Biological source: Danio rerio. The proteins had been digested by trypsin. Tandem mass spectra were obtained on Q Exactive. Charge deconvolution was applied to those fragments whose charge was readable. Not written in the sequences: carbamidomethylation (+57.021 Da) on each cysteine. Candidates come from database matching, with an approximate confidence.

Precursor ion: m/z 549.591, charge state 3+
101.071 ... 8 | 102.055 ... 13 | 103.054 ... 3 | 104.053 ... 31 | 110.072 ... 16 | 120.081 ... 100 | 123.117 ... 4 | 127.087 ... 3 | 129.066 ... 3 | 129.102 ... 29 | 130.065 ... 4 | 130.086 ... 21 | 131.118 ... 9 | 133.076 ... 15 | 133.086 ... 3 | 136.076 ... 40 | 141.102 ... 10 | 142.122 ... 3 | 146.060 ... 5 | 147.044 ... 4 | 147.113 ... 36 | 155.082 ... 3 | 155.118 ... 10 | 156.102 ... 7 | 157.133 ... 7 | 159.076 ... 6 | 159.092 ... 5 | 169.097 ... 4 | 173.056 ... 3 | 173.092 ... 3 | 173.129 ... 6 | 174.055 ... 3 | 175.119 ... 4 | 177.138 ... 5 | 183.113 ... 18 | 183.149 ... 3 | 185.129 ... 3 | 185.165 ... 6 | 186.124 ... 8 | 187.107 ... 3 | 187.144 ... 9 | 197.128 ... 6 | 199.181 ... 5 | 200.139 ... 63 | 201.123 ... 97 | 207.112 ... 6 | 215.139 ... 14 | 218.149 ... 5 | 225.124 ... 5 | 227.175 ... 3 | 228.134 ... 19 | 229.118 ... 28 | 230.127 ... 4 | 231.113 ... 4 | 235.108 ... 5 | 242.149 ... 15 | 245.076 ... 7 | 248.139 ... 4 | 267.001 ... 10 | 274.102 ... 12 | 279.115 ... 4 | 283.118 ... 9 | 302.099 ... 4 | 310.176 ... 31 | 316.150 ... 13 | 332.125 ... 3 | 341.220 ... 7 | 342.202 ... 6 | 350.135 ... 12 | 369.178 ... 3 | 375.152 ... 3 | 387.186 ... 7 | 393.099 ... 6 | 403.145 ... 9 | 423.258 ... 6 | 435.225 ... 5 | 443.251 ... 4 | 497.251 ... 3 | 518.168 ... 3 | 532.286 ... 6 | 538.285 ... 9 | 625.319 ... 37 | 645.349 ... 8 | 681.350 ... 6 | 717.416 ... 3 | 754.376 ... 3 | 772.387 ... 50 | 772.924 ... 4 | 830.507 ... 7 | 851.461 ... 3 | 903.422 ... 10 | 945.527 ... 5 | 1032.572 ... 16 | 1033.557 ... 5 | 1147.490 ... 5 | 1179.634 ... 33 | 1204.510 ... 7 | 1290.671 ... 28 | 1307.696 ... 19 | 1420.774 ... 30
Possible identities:
1. DIITGDEMFSDIYK, probability 99%
PTMs: none
Formula: C73H111N15O26S
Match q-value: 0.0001
Species: Danio rerio
Residues the ladder does not order: D1-I2, D6-E7
Identified fragments: {"120.081": "F immonium", "201.123": "a(2)", "772.387": "y(6)", "136.076": "Y immonium", "625.319": "y(5)", "147.113": "y(1)", "310.176": "y(2)", "104.053": "M immonium", "129.102": "y(1)-H2O", "229.118": "b(2)", "130.086": "y(1)-NH3", "215.139": "int. IT", "102.055": "E immonium", "316.150": "int. SDI", "274.102": "int. TGD", "350.135": "int. FSD", "903.422": "y(7)", "187.144": "int. IT-CO", "538.285": "y(4)", "403.145": "int. TGDE", "1204.510": "y(10)", "387.186": "int. ITGD", "245.076": "int. DE", "423.258": "y(3)", "159.076": "int. TG", "342.202": "b(3)", "197.128": "int. IT-H2O", "207.112": "int. FS-CO", "199.181": "int. II-CO", "235.108": "int. FS", "1147.490": "y(9)", "279.115": "int. MF", "302.099": "int. GDE", "443.251": "b(4)", "173.056": "int. GD", "754.376": "y(6)-H2O", "332.125": "int. FSD-H2O", "227.175": "int. II"}